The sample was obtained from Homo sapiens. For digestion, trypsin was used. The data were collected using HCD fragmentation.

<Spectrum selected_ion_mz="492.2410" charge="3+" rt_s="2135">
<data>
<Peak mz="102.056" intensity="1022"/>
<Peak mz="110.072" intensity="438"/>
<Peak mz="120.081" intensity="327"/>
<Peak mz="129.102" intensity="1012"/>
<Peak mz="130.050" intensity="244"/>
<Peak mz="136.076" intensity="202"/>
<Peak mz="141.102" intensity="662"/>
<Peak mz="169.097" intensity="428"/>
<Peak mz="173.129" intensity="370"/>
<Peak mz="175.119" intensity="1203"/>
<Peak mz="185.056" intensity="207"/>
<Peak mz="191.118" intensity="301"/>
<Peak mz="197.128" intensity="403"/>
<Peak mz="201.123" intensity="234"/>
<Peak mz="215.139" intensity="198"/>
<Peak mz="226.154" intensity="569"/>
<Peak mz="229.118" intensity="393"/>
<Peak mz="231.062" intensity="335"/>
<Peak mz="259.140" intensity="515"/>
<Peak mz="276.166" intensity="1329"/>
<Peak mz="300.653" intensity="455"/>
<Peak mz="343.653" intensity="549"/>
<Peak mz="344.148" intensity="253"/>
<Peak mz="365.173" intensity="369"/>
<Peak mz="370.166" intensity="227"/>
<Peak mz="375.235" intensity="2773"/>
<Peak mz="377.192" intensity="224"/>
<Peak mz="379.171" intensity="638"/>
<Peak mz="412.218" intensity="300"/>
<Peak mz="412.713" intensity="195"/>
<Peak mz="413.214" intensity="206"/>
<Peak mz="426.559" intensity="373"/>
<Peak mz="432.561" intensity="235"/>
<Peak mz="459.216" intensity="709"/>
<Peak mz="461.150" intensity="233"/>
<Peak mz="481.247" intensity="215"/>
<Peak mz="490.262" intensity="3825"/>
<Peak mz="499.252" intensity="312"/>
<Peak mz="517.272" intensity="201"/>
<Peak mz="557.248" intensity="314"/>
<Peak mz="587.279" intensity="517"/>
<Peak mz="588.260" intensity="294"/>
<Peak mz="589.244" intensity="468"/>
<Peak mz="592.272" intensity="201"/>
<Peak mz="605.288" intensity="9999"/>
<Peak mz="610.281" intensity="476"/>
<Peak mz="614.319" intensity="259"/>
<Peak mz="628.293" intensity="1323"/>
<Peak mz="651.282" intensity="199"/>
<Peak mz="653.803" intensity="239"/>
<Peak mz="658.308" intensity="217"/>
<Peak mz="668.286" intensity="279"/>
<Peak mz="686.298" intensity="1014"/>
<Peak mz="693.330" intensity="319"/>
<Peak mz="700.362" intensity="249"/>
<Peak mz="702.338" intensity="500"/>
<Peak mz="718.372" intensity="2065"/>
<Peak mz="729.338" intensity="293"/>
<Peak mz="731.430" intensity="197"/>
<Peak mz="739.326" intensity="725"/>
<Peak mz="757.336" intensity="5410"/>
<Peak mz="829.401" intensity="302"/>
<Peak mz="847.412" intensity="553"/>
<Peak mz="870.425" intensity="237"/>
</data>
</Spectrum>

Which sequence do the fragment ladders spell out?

The neutral mass calculated from the precursor m/z 492.2410 and charge 3+ is 1473.701 Da.

The y series is read from the C-terminus and starts from water plus a proton (19.018):
y1 175.119: +156.101 = R
y2 276.166: +101.047 = T
y3 375.235: +99.069 = V
y4 490.262: +115.027 = D
y5 605.288: +115.026 = D
y6 718.372: +113.084 = L/I
y7 847.412: +129.040 = E
From the last y ion to the whole peptide (MH+): 627.30 = residues left unassigned

b series, read from the N-terminus, starting from a proton (1.007):
b2 169.097: +168.090 = a gap that fits A + P (order open)
b4 412.218: +243.121 = a gap that fits D + K, or R + S (order open)
b5 499.252: +87.034 = S
b6 628.293: +129.041 = E
b7 757.336: +129.043 = E
b8 870.425: +113.089 = L/I

What the steps support is [168.090 Da][243.121 Da]SEELDDVTR; they leave the rest open. L = Leu or Ile.

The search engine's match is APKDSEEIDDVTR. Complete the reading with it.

The gap of 168.090 is AP, calculated 168.090.
The gap of 243.121 is KD, calculated 243.122.
Total: 1473.695 Da calculated, 1473.701 Da from the precursor.

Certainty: very high
Fragment assignments:
y1 +R 175.12
y2 +T 276.17
y3 +V 375.24
y4 +D 490.26
y5 +D 605.29
y6 +I 718.37
y7 +E 847.41
y11(2+) 653.80
y12(2+) +P 702.34
b2 +AP 169.10
b4 +KD 412.22
b5 +S 499.25
b6 +E 628.29
b7 +E 757.34
b7(2+) 379.17
b8 +I 870.43
y2-NH3 259.14
y5-H2O 587.28
y5-NH3 588.26
y6-H2O 700.36
y7-H2O 829.40
y12-H2O(2+) 693.33
b6-H2O 610.28
b7-H2O 739.33
b7-H2O(2+) 370.17
a2 141.10
a7 729.34
VT-CO internal 173.13
VT internal 201.12
PK internal 226.15
ID internal 229.12
DD internal 231.06
IDD internal 344.15
DSEE internal 461.15
PKDSEE internal 686.30
Imm-E 102.06